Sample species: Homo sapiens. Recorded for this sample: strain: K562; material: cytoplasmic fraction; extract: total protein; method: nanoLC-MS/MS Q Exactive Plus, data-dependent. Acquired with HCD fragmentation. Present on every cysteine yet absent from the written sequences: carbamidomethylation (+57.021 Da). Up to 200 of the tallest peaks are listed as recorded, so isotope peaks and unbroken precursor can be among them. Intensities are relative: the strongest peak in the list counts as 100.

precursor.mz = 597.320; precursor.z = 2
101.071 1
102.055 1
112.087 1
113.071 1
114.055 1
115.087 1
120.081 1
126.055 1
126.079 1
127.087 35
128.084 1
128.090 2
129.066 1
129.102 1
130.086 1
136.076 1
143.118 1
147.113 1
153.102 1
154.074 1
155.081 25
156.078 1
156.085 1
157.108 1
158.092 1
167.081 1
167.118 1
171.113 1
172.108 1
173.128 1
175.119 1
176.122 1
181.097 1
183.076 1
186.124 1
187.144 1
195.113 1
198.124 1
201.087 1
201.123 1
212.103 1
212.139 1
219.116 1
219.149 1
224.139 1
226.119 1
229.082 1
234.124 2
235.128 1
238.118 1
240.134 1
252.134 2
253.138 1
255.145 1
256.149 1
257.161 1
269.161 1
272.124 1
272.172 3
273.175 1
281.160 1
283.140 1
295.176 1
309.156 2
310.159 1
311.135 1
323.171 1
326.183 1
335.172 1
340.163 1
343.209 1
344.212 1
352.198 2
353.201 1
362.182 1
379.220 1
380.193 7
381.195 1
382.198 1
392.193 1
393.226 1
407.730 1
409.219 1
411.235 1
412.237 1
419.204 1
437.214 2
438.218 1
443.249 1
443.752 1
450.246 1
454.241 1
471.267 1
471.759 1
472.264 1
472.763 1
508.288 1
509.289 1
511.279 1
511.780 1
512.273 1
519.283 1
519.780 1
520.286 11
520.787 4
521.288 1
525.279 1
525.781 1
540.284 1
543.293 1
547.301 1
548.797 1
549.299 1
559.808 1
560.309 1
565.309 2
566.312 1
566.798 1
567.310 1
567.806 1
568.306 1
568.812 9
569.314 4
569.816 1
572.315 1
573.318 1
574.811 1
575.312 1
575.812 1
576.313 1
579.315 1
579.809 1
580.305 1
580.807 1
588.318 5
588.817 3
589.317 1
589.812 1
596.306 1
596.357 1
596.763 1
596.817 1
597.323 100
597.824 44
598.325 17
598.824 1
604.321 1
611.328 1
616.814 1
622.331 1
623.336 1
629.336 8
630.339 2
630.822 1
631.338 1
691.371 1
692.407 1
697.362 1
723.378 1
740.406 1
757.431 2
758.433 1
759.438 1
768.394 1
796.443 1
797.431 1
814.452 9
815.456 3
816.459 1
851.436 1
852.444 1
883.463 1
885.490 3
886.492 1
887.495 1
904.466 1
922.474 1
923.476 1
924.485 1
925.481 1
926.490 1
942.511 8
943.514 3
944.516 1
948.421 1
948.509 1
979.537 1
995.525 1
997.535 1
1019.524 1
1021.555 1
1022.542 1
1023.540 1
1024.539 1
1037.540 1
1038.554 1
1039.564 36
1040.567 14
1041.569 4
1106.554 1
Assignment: GPPGAGKGTQAPR [90%]
Mods: none; Chemical formula: C50H84N18O16; Theoretical neutral mass: 1192.6313 Da; Cleavages seen: 12 of 12; From protein: Adenylate kinase 2, mitochondrial (AK2, P54819); Protein positions: 22-34; Species: Homo sapiens; Precursor neutral mass: 1192.625 Da; Stretches of unproven order: none
Assignments:
* 597.323 = p++
* 597.824 = p++ M+1
* 1039.564 = y11
* 127.087 = a2
* 155.081 = b2
* 598.325 = p++ M+2
* 1040.567 = y11 M+1
* 520.286 = y11++
* 814.452 = y8
* 568.812 = y12++
* 942.511 = y10
* 629.336 = y6
* 380.193 = b5
* 588.318 = p-H2O++
* 1041.569 = y11 M+2
* 569.314 = y12++ M+1
* 520.787 = y11++ M+1
* 588.817 = p-H2O++ M+1
* 885.490 = y9
* 943.514 = y10 M+1
* 815.456 = y8 M+1
* 272.172 = y2
* 234.124 = b3-H2O
* 252.134 = b3
* 757.431 = y7
* 309.156 = b4
* 565.309 = b7
* 437.214 = b6
* 630.339 = y6 M+1
* 352.198 = a5
* 128.090 = a2 M+1
* 589.317 = p-H2O++ M+2
* 156.085 = b2 M+1
* 521.288 = y11++ M+2
* 283.140 = int(PGAG)
* 343.209 = y3
* 922.474 = b11
* 569.816 = y12++ M+2
* 255.145 = y2-NH3
* 572.315 = y5
* 175.119 = y1
* 1022.542 = y11-NH3
* 886.492 = y9 M+1
* 411.235 = int(PGAGK)
* 381.195 = b5 M+1
* 471.267 = y4
* 944.516 = y10 M+2
* 443.249 = y9++
* 362.182 = b5-H2O
* 226.119 = int(PGA)
* 758.433 = y7 M+1
* 1021.555 = y11-H2O
* 816.459 = y8 M+2
* 471.759 = y10++
* 566.312 = b7 M+1
* 224.139 = a3
* 851.436 = b10
* 622.331 = b8
* 923.476 = b11 M+1
* 1023.540 = y11-NH3 M+1
* 508.288 = int(PPGAGK)
* 409.219 = a6
* 547.301 = b7-H2O
* 511.279 = y11-H2O++
* 559.808 = y12-H2O++
* 438.218 = b6 M+1
* 631.338 = y6 M+2
* 407.730 = y8++
* 323.171 = int(PPGA)
* 310.159 = b4 M+1
* 472.264 = y10++ M+1
* 195.113 = int(PP)
* 511.780 = y11-H2O++ M+1
* 253.138 = b3 M+1
* 887.495 = y9 M+2
* 281.160 = a4
* 112.087 = Imm-R-NH3
* 235.128 = b3-H2O M+1
* 353.201 = a5 M+1
* 419.204 = b6-H2O
* 186.124 = int(GK)
* 573.318 = y5 M+1
* 723.378 = b9
* 443.752 = y9++ M+1
* 344.212 = y3 M+1
* 797.431 = y8-NH3
* 925.481 = y10-NH3
* 1019.524 = b12
* 412.237 = int(PGAGK) M+1
* 326.183 = y3-NH3
* 273.175 = y2 M+1
* 924.485 = b11 M+2
* 560.309 = y12-H2O++ M+1
* 1024.539 = y11-NH3 M+2
* 852.444 = b10 M+1
* 257.161 = int(AGK)
* 379.220 = y7++
* 167.118 = int(PP-CO)
* 611.328 = y6-H2O
* 454.241 = y4-NH3
* 567.310 = b7 M+2
* 158.092 = y1-NH3
* 604.321 = b8-H2O
* 157.108 = y1-H2O
* 904.466 = b11-H2O
* 796.443 = y8-H2O
* 759.438 = y7 M+2
* 509.289 = int(PPGAGK) M+1
* 623.336 = b8 M+1
* 101.071 = Imm-Q
* 740.406 = y7-NH3
* 256.149 = y2-NH3 M+1
* 926.490 = y10-NH3 M+1
* 176.122 = y1 M+1
* 598.824 = p++ M+3
* 382.198 = b5 M+2
* 472.763 = y10++ M+2
* 129.066 = int(GA)